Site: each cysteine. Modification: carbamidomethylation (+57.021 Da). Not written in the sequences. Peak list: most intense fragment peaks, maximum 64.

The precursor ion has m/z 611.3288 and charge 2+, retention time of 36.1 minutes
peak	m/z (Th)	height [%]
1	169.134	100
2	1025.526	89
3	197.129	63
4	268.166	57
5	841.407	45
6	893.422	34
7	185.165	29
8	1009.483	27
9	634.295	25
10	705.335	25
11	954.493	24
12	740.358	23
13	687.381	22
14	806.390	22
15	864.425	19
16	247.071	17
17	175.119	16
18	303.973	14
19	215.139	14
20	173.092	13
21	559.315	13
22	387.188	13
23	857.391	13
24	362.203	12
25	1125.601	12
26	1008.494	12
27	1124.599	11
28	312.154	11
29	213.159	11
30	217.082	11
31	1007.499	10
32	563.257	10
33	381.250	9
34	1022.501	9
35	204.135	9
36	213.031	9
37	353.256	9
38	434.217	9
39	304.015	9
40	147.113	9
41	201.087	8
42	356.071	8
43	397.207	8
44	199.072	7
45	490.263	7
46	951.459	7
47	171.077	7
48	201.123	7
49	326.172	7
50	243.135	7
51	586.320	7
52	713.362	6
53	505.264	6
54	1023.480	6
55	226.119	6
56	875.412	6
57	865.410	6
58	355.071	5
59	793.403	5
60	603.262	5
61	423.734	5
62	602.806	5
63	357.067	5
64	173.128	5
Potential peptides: {"PVALTSYQTNK": 0.99}
Elemental formula: C54H88N14O18
Explained intensity: 48%
Bond coverage: 8 of 10
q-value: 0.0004
Neutral mass: 1220.643 Da
Peak annotations:
mz,ion
147.113,y1
169.134,a2
197.129,b2
215.139,int LT
268.166,b3
353.256,a4
362.203,y3
381.250,b4
490.263,y4
740.358,y6
841.407,y7
954.493,y8
1008.494,y9-NH3
1025.526,y9
1124.599,y10
1125.601,y10 M+1

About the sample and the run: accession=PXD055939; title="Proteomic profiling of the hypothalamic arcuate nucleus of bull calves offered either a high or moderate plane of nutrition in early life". Source species: Bos taurus. Sample conditions: material: hypothalamic arcuate nucleus. The peptides result from digestion with trypsin. MS/MS on Q Exactive HF, fragmentation by HCD.